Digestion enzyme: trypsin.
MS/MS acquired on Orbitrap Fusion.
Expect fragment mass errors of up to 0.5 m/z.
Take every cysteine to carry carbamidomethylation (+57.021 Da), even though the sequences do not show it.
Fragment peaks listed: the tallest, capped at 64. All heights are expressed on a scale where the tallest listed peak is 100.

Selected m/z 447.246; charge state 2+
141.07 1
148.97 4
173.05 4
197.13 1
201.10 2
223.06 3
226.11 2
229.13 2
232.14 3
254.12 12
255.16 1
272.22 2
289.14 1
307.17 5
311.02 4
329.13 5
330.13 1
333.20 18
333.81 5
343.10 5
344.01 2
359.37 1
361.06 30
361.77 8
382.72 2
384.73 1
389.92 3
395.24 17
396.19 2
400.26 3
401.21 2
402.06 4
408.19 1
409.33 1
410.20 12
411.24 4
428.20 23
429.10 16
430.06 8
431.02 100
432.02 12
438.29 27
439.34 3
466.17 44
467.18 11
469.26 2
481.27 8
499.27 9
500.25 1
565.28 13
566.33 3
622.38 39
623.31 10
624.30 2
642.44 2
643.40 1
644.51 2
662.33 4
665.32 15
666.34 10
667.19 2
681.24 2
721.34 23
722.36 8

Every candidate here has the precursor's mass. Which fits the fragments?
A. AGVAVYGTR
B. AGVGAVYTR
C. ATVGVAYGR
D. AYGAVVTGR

Option C: ATVGVAYGR. Ion types: b and y; matched: 5 for A, 5 for B, 14 for C and 6 for D.

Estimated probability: 0.99
Identified fragments: {"b2": 173.05, "y2": 232.14, "b3-H2O": 254.12, "b4": 329.13, "y3": 395.24, "y3 13C": 396.19, "a5": 400.26, "b5-H2O": 410.20, "b5-H2O 13C": 411.24, "b5": 428.20, "p-H2O++": 438.29, "y4": 466.17, "y4 13C": 467.18, "b6-H2O": 481.27, "b6": 499.27, "b6 13C": 500.25, "y5": 565.28, "y5 13C": 566.33, "y6": 622.38, "y6 13C": 623.31, "b7": 662.33, "y7": 721.34, "y7 13C": 722.36}